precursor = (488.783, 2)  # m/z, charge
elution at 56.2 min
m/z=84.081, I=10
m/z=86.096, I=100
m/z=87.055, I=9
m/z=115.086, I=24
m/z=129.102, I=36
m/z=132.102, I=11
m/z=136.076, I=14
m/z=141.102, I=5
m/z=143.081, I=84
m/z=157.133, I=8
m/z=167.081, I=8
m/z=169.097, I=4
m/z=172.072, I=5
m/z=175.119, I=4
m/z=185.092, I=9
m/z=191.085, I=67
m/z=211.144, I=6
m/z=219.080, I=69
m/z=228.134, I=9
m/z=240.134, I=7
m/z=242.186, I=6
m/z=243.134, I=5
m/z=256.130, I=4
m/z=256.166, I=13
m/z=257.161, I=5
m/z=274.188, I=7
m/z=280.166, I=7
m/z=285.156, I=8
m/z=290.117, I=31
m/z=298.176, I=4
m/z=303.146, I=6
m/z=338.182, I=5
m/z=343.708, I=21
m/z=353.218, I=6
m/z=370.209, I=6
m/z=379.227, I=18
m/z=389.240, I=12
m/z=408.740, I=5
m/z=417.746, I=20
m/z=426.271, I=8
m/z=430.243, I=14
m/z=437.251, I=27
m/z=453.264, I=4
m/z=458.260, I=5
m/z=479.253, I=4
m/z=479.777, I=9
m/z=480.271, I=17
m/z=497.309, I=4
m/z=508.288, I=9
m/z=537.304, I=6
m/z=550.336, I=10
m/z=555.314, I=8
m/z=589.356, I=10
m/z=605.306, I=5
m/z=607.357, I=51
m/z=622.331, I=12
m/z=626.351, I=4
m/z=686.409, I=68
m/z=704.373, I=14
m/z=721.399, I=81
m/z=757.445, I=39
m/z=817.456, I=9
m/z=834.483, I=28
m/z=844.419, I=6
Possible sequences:
* AALNGLYRV (0.99)
PTMs: none
Elemental formula: C44H73N13O12
Bonds covered: 8 of 8
From protein: ER membrane protein complex subunit 10 (EMC10, Q5UCC4)
Position in protein: 102-110
Precursor neutral mass: 975.551 Da
Assignments: 274.188 y2 | 437.251 y3 | 550.336 y4 | 607.357 y5 | 721.399 y6 | 834.483 y7 | 417.746 y7 2+ | 453.264 y8 2+ | 143.081 b2 | 256.166 b3 | 370.209 b4 | 430.243 b8 2+ | 257.161 y2-NH3 | 704.373 y6-NH3 | 817.456 y7-NH3 | 115.086 a2 | 479.777 parent-H2O 2+ | 480.271 parent-NH3 2+ | 172.072 internal NG | 228.134 internal LN | 285.156 internal LNG | 86.096 immonium L/I | 87.055 immonium N | 136.076 immonium Y
Likely also present: SMAPSLKEL, charge 2, m/z 488.26; its peaks: 132.102 y1 | 219.080 b2 | 290.117 b3 | 389.240 y3 | 589.356 y5 | 686.409 y6 | 757.445 y7 | 844.419 b8

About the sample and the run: The biological material was derived from Homo sapiens. The peptides were measured without protease digestion. Acquired on Orbitrap Fusion with HCD.